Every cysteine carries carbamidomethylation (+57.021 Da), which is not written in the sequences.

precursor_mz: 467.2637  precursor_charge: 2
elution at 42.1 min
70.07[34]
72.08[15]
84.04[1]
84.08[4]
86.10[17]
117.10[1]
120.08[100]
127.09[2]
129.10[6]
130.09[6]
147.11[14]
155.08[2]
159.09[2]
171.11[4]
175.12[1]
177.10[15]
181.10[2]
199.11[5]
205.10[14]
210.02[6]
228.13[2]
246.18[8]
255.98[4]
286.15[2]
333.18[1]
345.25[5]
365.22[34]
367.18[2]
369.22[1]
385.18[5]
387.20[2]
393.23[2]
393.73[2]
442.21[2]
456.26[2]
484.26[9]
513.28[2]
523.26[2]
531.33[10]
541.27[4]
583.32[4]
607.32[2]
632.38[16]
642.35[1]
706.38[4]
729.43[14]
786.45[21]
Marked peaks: 147.11 [y1], 246.18 [y2], 345.25 [y3], 531.33 [y4], 632.38 [y5], 729.43 [y6], 365.22 [y6++], 786.45 [y7], 393.73 [y7++], 205.10 [b2], 129.10 [y1-H2O], 130.09 [y1-NH3], 385.18 [b4-H2O], 177.10 [a2], 127.09 [int. GP-CO], 155.08 [int. GP], 171.11 [int. PT-CO], 181.10 [int. PT-H2O], 199.11 [int. PT], 286.15 [int. WV], 442.21 [int. GPTW], 484.26 [int. PTWV], 70.07 [immonium P], 72.08 [immonium V], 84.08 [immonium K-NH3], 120.08 [immonium F], 159.09 [immonium W]
Top hit: FGPTWVVK
ID confidence: 99%
Mods: none; Molecular formula: C47H68N10O10; Explained intensity: 85%; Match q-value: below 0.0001; Order taken from the database: none

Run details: The analysed material came from Amycolatopsis mediterranei S699. Experimental condition: material: cells. The protein sample was treated with trypsin for digestion. The instrument in this experiment was Q Exactive.